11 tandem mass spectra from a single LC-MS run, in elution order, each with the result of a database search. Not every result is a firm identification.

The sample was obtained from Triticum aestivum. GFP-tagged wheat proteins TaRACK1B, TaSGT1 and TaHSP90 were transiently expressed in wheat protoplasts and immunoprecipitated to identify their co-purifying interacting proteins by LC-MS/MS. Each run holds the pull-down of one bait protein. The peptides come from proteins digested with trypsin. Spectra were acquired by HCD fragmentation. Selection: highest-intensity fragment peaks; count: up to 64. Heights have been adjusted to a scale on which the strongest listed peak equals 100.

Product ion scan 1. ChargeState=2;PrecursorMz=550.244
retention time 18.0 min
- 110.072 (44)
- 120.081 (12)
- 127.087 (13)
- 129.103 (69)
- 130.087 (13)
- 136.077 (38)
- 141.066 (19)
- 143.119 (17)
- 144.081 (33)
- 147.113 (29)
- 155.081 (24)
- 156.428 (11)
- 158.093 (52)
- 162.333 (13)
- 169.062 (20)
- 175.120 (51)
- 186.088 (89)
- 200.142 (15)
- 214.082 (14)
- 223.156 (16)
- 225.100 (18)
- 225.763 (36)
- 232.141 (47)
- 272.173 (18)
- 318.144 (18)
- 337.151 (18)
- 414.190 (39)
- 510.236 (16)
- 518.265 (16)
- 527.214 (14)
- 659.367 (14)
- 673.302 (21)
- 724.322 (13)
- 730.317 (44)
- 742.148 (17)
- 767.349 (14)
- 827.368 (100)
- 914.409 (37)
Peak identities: 175.120 -> y1, 232.141 -> y2, 510.236 -> y4, 673.302 -> y5, 337.151 -> y5^2, 730.317 -> y6, 827.368 -> y7, 414.190 -> y7^2, 914.409 -> y8, 186.088 -> b2, 169.062 -> b2-NH3, 158.093 -> a2, 127.087 -> int PG-CO, 155.081 -> int PG, 318.144 -> int PGY, 136.077 -> imm Y
Best hit: NASPGYYDGR
Reliability: firm, 99%
Molecular formula: C47H66N14O17

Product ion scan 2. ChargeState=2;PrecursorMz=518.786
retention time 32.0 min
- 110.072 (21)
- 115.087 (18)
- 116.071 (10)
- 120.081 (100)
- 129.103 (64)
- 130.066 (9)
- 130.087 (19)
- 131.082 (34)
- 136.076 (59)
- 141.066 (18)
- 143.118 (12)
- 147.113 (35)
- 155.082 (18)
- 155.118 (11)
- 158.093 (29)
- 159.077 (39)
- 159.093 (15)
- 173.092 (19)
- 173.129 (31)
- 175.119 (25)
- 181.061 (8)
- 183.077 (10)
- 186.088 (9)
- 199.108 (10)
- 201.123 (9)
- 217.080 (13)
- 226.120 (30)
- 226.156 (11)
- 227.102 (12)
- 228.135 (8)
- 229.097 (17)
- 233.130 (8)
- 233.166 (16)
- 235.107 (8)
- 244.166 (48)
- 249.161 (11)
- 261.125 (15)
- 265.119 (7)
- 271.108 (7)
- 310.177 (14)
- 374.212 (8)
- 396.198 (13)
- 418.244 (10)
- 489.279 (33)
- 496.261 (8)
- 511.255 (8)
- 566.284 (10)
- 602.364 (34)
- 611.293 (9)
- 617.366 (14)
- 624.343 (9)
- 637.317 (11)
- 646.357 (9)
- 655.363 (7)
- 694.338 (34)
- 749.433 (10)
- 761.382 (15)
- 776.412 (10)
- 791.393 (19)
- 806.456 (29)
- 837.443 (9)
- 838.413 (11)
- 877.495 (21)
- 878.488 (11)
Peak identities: 175.119 -> y1, 418.244 -> y4, 489.279 -> y5, 602.364 -> y6, 749.433 -> y7, 806.456 -> y8, 877.495 -> y9, 159.077 -> b2, 158.093 -> y1-NH3, 141.066 -> b2-H2O, 131.082 -> a2, 120.081 -> imm F
Best hit: SAAGFLASGVR at M+1
Reliability: firm, 99%
Molecular formula: C45H74N14O14

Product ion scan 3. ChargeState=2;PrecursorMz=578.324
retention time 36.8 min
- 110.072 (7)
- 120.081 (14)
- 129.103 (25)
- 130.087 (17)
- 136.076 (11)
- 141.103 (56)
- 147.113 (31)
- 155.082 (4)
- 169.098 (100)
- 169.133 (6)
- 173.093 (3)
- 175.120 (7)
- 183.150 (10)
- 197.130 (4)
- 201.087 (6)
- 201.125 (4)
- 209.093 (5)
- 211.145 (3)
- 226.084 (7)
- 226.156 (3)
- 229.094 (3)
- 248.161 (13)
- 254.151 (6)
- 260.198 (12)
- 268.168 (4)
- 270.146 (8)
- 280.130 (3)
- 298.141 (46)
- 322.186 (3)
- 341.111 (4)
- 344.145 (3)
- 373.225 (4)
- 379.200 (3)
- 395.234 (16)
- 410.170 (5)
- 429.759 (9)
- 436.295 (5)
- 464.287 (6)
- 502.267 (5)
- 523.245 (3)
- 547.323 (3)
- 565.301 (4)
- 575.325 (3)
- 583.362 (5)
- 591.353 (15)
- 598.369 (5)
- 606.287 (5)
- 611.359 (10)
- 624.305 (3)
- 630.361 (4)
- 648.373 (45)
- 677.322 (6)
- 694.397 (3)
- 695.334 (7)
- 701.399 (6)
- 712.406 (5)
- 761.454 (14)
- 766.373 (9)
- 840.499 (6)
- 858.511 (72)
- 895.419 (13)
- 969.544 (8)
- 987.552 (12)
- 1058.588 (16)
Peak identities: 147.113 -> y1, 248.161 -> y2, 395.234 -> y3, 591.353 -> y5, 648.373 -> y6, 761.454 -> y7, 858.511 -> y8, 429.759 -> y8^2, 987.552 -> y9, 1058.588 -> y10, 169.098 -> b2, 298.141 -> b3, 565.301 -> b6, 129.103 -> y1-H2O, 130.087 -> y1-NH3, 630.361 -> y6-H2O, 840.499 -> y8-H2O, 969.544 -> y9-H2O, 280.130 -> b3-H2O, 141.103 -> a2, 270.146 -> a3, 155.082 -> int GP, 169.133 -> int PV-CO, 173.093 -> int AE-CO, 183.150 -> int PI-CO, 197.130 -> int PV, 201.087 -> int AE, 211.145 -> int PI, 254.151 -> int GPV, 268.168 -> int PIG, 464.287 -> int PIGPV, 611.359 -> int PIGPVF, 120.081 -> imm F
Best hit: PAEPIGPVFTK
Reliability: firm, 99%
Molecular formula: C55H86N12O15

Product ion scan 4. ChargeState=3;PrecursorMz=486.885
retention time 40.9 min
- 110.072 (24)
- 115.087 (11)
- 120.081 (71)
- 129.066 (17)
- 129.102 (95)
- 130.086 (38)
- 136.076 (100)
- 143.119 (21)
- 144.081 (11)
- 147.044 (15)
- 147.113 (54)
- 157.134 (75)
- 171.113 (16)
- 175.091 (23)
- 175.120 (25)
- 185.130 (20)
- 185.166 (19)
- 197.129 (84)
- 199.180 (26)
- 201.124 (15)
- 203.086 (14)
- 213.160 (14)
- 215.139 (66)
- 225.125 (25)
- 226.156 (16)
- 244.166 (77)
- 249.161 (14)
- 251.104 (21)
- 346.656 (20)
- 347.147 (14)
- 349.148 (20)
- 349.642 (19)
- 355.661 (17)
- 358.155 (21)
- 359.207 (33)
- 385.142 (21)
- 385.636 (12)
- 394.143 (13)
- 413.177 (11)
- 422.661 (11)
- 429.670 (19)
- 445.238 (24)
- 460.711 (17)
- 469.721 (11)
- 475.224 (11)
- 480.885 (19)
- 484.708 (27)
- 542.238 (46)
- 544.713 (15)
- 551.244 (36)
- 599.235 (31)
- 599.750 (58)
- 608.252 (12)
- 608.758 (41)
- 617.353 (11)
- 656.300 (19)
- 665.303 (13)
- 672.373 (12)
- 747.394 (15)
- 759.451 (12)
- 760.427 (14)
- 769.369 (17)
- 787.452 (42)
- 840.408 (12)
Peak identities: 147.113 -> y1, 244.166 -> y2, 445.238 -> y4, 672.373 -> y7, 413.177 -> y8^2, 469.721 -> y9^2, 551.244 -> y10^2, 608.758 -> y11^2, 665.303 -> y12^2, 358.155 -> b3, 129.102 -> y1-H2O, 130.086 -> y1-NH3, 226.156 -> y2-H2O, 460.711 -> y9-H2O^2, 542.238 -> y10-H2O^2, 599.750 -> y11-H2O^2, 656.300 -> y12-H2O^2, 225.125 -> b2-H2O, 215.139 -> a2, 480.885 -> precursor-H2O^3, 136.076 -> imm Y
Best hit: ELDYLDGAVSNPK + a calcium ion in place of two protons (+37.947 Da) (site open)
Reliability: good, 90%

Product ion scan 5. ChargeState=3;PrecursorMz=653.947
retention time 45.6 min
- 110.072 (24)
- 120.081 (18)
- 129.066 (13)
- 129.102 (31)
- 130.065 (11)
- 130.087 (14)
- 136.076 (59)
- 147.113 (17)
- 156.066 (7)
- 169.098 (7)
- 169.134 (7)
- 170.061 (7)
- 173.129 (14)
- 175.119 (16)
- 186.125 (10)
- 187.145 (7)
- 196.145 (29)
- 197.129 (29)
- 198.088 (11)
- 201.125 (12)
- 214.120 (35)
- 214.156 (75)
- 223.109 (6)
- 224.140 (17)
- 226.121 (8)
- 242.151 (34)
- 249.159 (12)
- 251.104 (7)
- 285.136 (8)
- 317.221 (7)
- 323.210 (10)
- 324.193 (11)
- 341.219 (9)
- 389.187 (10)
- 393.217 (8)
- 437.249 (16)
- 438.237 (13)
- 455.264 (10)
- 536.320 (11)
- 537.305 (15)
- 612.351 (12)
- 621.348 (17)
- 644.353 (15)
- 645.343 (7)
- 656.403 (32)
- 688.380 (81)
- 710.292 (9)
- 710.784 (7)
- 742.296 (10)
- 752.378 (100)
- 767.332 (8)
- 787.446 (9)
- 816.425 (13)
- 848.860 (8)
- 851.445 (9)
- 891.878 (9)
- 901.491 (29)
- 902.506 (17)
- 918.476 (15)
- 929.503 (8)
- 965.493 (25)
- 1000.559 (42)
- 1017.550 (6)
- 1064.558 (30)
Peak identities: no assignments
Best hit: no confident match

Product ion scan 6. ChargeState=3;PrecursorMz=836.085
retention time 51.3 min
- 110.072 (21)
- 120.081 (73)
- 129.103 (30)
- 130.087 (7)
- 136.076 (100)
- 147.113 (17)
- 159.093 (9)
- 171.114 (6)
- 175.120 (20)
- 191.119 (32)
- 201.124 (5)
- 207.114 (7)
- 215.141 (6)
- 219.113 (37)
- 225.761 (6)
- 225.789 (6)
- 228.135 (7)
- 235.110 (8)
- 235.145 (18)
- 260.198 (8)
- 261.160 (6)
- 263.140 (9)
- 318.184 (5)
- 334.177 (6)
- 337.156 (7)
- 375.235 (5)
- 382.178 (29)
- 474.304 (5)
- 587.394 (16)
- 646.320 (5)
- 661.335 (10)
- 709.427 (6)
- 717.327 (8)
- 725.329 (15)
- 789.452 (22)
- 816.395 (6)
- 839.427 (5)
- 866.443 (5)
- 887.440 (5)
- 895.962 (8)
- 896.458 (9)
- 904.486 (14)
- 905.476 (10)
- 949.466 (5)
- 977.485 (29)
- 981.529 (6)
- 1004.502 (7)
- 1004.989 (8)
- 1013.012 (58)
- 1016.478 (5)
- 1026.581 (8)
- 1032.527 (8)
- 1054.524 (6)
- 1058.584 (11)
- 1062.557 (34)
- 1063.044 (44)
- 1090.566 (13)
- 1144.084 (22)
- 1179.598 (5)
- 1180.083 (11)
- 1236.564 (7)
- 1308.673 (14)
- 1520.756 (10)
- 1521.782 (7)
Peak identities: 175.120 -> y1, 375.235 -> y3, 474.304 -> y4, 587.394 -> y5, 789.452 -> y7, 904.486 -> y8, 1032.527 -> y9, 1308.673 -> y11, 1520.756 -> y13, 895.962 -> y15^2, 977.485 -> y16^2, 1013.012 -> y17^2, 1062.557 -> y18^2, 1144.084 -> y19^2, 1179.598 -> y20^2, 219.113 -> b2, 382.178 -> b3, 1016.478 -> b17^2, 887.440 -> y8-NH3, 646.320 -> y11-NH3^2, 1004.502 -> y17-NH3^2, 191.119 -> a2, 171.114 -> int VA, 201.124 -> int LS, 207.114 -> int AY-CO, 235.110 -> int AY, 235.145 -> int YV-CO, 263.140 -> int YV, 334.177 -> int AYV, 120.081 -> imm F, 136.076 -> imm Y, 896.458 -> y15^2 iso1
Best hit: FAYVAYNRPDYLQDSDIVLSR at M+1
Reliability: firm, 99%
Molecular formula: C114H169N29O35

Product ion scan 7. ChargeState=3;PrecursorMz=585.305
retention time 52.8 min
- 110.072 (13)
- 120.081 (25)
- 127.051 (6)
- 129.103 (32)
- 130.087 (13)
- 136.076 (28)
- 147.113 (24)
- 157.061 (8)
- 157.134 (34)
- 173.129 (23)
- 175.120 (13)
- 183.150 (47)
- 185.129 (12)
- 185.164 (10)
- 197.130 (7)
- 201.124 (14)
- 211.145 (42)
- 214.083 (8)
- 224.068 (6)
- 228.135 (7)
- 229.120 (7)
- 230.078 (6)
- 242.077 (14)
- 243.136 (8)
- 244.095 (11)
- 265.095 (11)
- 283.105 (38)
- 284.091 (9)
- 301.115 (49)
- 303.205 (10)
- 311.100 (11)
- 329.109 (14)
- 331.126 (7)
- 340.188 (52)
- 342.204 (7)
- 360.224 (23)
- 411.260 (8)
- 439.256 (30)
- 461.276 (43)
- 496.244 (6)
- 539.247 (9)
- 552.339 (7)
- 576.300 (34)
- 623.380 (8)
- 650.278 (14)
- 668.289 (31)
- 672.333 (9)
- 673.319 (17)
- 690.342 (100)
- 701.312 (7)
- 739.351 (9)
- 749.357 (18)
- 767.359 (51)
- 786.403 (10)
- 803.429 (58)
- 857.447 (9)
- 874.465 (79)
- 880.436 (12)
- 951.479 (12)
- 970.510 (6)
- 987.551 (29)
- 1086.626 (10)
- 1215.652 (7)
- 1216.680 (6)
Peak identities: 147.113 -> y1, 303.205 -> y3, 360.224 -> y4, 461.276 -> y5, 576.300 -> y6, 690.342 -> y7, 803.429 -> y8, 874.465 -> y9, 987.551 -> y10, 1086.626 -> y11, 1215.652 -> y12, 242.077 -> b3, 329.109 -> b4, 539.247 -> b6, 668.289 -> b7, 767.359 -> b8, 880.436 -> b9, 951.479 -> b10, 129.103 -> y1-H2O, 130.087 -> y1-NH3, 672.333 -> y7-H2O, 673.319 -> y7-NH3, 786.403 -> y8-NH3, 857.447 -> y9-NH3, 224.068 -> b3-H2O, 311.100 -> b4-H2O, 650.278 -> b7-H2O, 127.051 -> a2, 214.083 -> a3, 301.115 -> a4, 157.134 -> int IA-CO, 183.150 -> int PL-CO, 185.129 -> int IA, 201.124 -> int EV-CO, 211.145 -> int PL, 228.135 -> int IN, 229.120 -> int EV, 230.078 -> int ND, 243.136 -> int LE, 331.126 -> int NDT, 340.188 -> int PLE, 342.204 -> int LEV, 439.256 -> int PLEV, 552.339 -> int PLEVI, 623.380 -> int PLEVIA
Best hit: GD[Dehydrated]SSPLEVIAINDTGGVK
Reliability: tentative, 45%
Alternatives: GDS[Dehydrated]SPLEVIAINDTGGVK [speculative, 35%]; GDSS[Dehydrated]PLEVIAINDTGGVK [speculative, 5%]

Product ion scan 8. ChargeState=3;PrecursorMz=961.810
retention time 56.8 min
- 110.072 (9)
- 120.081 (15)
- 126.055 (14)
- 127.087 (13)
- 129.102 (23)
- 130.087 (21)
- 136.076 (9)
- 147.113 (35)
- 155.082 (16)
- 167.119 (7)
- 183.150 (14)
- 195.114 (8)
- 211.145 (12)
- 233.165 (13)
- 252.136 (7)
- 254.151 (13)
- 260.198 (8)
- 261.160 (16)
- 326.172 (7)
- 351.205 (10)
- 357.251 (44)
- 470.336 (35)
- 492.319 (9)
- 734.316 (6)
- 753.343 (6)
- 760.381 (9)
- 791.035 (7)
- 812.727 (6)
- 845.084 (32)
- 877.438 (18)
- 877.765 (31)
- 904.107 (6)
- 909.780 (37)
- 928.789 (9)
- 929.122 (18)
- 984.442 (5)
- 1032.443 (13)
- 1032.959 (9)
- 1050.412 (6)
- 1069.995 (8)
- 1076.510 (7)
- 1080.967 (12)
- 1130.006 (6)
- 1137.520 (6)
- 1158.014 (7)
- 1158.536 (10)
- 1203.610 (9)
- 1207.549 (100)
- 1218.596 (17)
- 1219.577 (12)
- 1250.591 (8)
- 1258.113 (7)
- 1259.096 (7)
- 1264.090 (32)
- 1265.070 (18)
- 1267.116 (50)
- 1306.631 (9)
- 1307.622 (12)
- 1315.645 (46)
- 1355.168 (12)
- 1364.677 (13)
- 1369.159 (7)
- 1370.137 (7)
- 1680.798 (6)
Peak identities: 147.113 -> y1, 260.198 -> y2, 357.251 -> y3, 470.336 -> y4, 760.381 -> y13^2, 1069.995 -> y20^2, 1218.596 -> y23^2, 1267.116 -> y24^2, 1315.645 -> y25^2, 909.780 -> y26^3, 928.789 -> y27^3, 254.151 -> b3, 351.205 -> b4, 1364.677 -> b15, 1680.798 -> b18, 1076.510 -> b22^2, 1207.549 -> b24^2, 1264.090 -> b25^2, 1369.159 -> b27^2, 130.087 -> y1-NH3, 1258.113 -> y24-H2O^2, 1306.631 -> y25-H2O^2, 1355.168 -> y26-H2O^2, 129.102 -> a2, 127.087 -> int GP-CO, 155.082 -> int GP, 167.119 -> int PP-CO, 183.150 -> int PL-CO, 195.114 -> int PP, 211.145 -> int PL, 252.136 -> int GPP, 326.172 -> int DLP, 120.081 -> imm F, 929.122 -> y27^3 iso1
Best hit: VGPPPPLSGGLPGTDNSDEARDFDLPLK with a sodium ion in place of a proton (+21.982 Da); the site is not settled
Reliability: tentative, 40%

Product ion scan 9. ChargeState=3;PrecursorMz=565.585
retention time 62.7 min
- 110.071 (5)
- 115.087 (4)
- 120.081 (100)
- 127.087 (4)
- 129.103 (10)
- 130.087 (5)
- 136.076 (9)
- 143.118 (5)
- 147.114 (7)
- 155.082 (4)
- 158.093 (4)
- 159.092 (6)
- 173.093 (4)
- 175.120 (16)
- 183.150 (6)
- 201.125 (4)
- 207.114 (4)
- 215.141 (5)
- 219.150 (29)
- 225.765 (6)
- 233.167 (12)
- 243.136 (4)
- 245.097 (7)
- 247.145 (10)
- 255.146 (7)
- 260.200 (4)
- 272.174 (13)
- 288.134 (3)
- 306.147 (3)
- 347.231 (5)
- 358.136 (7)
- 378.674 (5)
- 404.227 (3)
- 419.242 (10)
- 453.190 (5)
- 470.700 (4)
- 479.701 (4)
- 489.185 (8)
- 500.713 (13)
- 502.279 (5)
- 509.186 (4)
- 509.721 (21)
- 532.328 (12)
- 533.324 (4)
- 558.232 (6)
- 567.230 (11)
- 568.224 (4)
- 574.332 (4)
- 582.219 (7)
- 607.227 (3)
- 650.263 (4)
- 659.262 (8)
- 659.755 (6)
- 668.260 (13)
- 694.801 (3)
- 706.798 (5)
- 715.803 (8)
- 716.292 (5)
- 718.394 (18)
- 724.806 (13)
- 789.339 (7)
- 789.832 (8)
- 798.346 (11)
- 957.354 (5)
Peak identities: 175.120 -> y1, 272.174 -> y2, 419.242 -> y3, 532.328 -> y4, 718.394 -> y6, 509.721 -> y8^2, 567.230 -> y9^2, 668.260 -> y11^2, 724.806 -> y12^2, 798.346 -> y13^2, 247.145 -> b2, 158.093 -> y1-NH3, 255.146 -> y2-NH3, 500.713 -> y8-H2O^2, 558.232 -> y9-H2O^2, 659.262 -> y11-H2O^2, 659.755 -> y11-NH3^2, 715.803 -> y12-H2O^2, 716.292 -> y12-NH3^2, 789.339 -> y13-H2O^2, 789.832 -> y13-NH3^2, 219.150 -> a2, 201.125 -> int IS, 215.141 -> int EL-CO, 243.136 -> int EL, 120.081 -> imm F
Best hit: VFISDDFDGELFPR + a calcium ion in place of two protons (+37.947 Da) (site open)
Reliability: good, 90%

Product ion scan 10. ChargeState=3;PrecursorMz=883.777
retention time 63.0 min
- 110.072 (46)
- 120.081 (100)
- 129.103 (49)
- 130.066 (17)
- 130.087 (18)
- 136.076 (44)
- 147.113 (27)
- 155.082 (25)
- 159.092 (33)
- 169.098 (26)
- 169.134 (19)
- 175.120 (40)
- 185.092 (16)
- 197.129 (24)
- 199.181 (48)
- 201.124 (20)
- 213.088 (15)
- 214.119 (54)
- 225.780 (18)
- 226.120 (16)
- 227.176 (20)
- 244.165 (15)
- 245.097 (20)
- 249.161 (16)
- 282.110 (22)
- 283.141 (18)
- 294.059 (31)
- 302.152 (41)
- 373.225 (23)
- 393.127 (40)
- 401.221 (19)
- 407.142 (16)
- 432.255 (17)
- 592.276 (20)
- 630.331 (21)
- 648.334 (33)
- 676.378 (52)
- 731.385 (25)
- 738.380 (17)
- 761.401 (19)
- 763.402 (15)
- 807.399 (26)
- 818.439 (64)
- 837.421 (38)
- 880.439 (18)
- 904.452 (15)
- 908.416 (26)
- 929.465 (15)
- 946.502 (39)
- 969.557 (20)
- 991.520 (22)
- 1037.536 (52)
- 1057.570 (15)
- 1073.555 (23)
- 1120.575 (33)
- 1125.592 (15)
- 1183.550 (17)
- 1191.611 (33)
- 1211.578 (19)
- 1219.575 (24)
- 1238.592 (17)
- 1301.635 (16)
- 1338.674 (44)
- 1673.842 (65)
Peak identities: 175.120 -> y1, 648.334 -> y6, 761.401 -> y7, 991.520 -> b8, 302.152 -> y3-NH3, 630.331 -> y6-H2O, 136.076 -> imm Y
Best hit: QLVQYM[Oxidation]VLDIEPESPEITIDGSR at M+1
Reliability: speculative, 30%
Alternatives: LSSLSNLNIRGNPLDQM[Oxidation]SGNDLFK [speculative, 10%]

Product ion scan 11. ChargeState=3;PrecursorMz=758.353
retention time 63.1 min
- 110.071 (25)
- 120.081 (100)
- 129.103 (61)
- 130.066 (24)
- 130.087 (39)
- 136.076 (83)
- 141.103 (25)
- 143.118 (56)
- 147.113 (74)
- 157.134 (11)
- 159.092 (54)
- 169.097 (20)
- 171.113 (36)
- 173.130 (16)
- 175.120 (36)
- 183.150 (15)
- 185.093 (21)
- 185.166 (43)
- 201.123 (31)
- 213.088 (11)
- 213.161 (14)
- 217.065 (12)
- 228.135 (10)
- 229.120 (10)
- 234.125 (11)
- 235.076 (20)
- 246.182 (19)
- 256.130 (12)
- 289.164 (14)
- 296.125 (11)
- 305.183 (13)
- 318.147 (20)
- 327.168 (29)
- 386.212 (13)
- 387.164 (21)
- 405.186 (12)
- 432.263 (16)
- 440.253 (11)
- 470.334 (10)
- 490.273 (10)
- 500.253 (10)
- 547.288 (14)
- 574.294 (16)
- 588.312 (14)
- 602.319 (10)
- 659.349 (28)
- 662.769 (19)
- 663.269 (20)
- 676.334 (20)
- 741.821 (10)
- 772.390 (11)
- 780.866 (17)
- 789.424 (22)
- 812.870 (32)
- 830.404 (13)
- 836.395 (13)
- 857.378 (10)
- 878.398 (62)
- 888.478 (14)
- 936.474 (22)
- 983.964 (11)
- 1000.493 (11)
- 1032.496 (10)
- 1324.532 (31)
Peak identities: 147.113 -> y1, 305.183 -> y3, 789.424 -> y7, 888.478 -> y8, 213.088 -> b2, 878.398 -> b8, 129.103 -> y1-H2O, 130.087 -> y1-NH3, 772.390 -> y7-NH3, 296.125 -> b3-H2O, 185.093 -> a2, 120.081 -> imm F
Best hit: DPTAQTELDNFMVQQLDGTK, carrying a sodium ion in place of a proton (+21.982 Da) at an undetermined site
Reliability: tentative, 40%